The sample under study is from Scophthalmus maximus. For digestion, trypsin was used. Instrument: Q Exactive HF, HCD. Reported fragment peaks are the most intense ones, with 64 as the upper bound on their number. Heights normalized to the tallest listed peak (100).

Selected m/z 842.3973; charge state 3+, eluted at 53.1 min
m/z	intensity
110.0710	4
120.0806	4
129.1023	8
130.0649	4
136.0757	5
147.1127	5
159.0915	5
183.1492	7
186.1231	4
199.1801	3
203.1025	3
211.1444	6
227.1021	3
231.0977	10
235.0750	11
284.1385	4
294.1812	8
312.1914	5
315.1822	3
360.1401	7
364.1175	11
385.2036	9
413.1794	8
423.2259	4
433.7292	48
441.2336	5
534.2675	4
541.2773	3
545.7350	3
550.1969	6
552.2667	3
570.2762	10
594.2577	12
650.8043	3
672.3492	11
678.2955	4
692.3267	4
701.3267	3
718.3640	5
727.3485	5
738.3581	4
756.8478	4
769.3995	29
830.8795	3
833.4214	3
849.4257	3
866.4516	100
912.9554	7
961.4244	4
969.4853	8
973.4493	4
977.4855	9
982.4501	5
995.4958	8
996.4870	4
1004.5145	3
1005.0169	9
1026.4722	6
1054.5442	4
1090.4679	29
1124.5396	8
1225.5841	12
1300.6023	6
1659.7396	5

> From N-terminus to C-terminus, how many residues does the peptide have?
Number of residues: 20.

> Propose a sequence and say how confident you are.
M[Oxidation]SEWKPWEPLTEEPPPNQWK (99%)

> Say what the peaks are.
129.10 -> y1-H2O, 147.11 -> y1, 159.09 -> immonium W, 183.15 -> internal PL-CO, 203.10 -> internal TE-CO, 211.14 -> internal PL, 227.10 -> internal EP, 231.10 -> internal TE, 235.08 -> b2, 284.14 -> internal PW, 294.18 -> internal PLT-H2O, 312.19 -> internal PLT, 315.18 -> y2-H2O, 360.14 -> internal TEE, 364.12 -> b3, 385.20 -> y6++, 413.18 -> internal PWE, 433.73 -> y7++, 441.23 -> internal EPLT, 534.27 -> internal PPPNQ, 541.28 -> internal EWKP, 545.74 -> b8++, 550.20 -> b4, 570.28 -> internal PLTEE, 594.26 -> b9++, 650.80 -> b10++, 672.35 -> y5, 678.30 -> b5, 692.33 -> b11-H2O++, 701.33 -> b11++, 718.36 -> y12++, 756.85 -> b12-H2O++, 769.40 -> y6, 849.43 -> y7-NH3, 866.45 -> y7, 961.42 -> b7, 977.49 -> y8-H2O, 995.50 -> y8, 1026.47 -> b8-CH4SO, 1090.47 -> b8, 1124.54 -> y9, 1225.58 -> y10, 1300.60 -> b10, 1659.74 -> b13

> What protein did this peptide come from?
NADH dehydrogenase [ubiquinone] 1 alpha subcomplex subunit 5 (SMAX5B_005486, A0A2U9B276), residues 154 to 173 (other genes whose proteins hold it: 1).

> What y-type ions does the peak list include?
y1, y5, y6, y7, y8, y9, y10 and y12.